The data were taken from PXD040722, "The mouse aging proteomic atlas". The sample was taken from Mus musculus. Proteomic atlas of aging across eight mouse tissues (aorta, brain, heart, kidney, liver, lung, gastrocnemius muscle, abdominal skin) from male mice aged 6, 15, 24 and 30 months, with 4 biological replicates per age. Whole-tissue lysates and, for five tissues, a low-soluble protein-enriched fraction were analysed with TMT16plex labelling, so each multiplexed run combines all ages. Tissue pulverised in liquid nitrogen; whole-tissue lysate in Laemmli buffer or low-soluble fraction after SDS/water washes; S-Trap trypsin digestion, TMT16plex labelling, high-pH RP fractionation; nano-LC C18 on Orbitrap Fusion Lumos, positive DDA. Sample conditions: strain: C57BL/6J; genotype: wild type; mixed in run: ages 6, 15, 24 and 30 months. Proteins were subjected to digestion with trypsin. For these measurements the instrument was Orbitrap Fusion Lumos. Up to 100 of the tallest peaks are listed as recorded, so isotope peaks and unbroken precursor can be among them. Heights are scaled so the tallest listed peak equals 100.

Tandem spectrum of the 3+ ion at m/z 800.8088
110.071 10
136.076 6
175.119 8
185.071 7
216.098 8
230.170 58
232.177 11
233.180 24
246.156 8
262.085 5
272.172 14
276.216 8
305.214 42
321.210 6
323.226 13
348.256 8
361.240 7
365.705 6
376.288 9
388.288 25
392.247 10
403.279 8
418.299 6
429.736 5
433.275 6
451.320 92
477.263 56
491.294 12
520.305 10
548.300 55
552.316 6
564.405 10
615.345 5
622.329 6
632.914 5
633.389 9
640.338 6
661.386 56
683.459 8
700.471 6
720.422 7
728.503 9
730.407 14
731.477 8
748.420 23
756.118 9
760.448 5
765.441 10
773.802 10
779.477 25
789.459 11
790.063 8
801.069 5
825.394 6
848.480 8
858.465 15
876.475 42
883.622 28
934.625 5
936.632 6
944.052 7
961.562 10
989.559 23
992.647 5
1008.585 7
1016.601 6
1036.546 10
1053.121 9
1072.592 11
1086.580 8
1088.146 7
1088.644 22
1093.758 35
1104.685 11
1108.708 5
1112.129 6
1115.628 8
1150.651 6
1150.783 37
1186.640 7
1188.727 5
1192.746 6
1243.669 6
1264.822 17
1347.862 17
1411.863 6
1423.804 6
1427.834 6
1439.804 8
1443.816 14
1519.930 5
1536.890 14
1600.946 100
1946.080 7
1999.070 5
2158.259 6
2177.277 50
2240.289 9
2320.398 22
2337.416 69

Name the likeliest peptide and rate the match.
- [TMTpro]-GDALSQLM[Oxidation]NGPIK[TMTpro]K[TMTpro] (0.99)

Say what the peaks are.
| m/z | ion |
|---|---|
| 305.214 | cleaved tag |
| 451.320 | y1 |
| 477.263 | b2 |
| 520.305 | a3 |
| 548.300 | b3 |
| 632.914 | y6 2+ |
| 633.389 | a4 |
| 661.386 | b4 |
| 700.471 | GPIK[TMTpro] internal |
| 720.422 | a5 |
| 730.407 | b5-H2O |
| 748.420 | b5 |
| 779.477 | parent-CH4SO 3+ |
| 848.480 | a6 |
| 858.465 | b6-H2O |
| 876.475 | b6 |
| 883.622 | y2 |
| 961.562 | a7 |
| 989.559 | b7 |
| 1072.592 | b8-CH4SO |
| 1093.758 | y4 |
| 1150.783 | y5 |
| 1186.640 | b9-CH4SO |
| 1243.669 | b10-CH4SO |
| 1264.822 | y6 |
| 1347.862 | y7-CH4SO |
| 1411.863 | y7 |

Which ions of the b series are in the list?
b2, b3, b4, b5, b6 and b7.

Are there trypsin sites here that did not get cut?
After K13; 1 in total.